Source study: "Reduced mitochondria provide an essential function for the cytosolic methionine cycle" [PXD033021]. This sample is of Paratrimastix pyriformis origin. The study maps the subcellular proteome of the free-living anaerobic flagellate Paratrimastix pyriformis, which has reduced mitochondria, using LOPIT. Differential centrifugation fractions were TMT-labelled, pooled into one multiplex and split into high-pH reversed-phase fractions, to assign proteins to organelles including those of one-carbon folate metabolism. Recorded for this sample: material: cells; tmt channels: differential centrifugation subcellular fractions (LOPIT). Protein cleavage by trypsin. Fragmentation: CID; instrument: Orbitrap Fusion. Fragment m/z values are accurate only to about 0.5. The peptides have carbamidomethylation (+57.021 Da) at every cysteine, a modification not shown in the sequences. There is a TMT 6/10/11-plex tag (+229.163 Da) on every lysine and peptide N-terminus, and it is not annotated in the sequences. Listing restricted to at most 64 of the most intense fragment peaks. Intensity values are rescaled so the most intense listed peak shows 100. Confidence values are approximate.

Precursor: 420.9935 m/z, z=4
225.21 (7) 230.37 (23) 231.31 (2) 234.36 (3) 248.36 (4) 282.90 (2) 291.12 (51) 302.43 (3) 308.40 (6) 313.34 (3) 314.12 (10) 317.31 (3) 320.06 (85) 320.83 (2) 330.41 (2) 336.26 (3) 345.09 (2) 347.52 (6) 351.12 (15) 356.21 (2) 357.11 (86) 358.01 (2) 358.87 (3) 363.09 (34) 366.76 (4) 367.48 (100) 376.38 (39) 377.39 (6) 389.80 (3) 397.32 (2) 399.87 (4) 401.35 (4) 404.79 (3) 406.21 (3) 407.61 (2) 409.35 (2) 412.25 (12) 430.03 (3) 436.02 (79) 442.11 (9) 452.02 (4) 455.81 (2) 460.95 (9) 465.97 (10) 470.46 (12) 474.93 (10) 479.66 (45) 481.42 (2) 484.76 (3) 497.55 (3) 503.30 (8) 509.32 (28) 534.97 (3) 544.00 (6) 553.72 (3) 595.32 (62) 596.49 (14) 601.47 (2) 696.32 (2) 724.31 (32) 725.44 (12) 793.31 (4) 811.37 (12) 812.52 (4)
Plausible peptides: {"SYDESHKK": 0.99}
PTMs: only the fixed ones
Error: -0.1 ppm
Bonds covered: 6 of 7
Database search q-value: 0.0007
Protein match: 60S ribosomal protein L3 (PAPYR_9099, A0ABQ8UBZ4)
Position in protein: 134-141
Observed mass: 1679.945 Da
Peak identities: b1 317.31; y4+++ 320.06; b4++ or y5+++ 363.09; y2++ 367.48; y1 376.38; y1 M+1 377.39; b5++ 406.21; b7+++ or y3++ 436.02; b6-H2O++ 465.97; y4-H2O++ 470.46; b6++ 474.93; y4++ 479.66; y5++ 544.00; b3 595.32; b3 M+1 596.49; b4 724.31; b4 M+1 725.44; b5 811.37; b5 M+1 812.52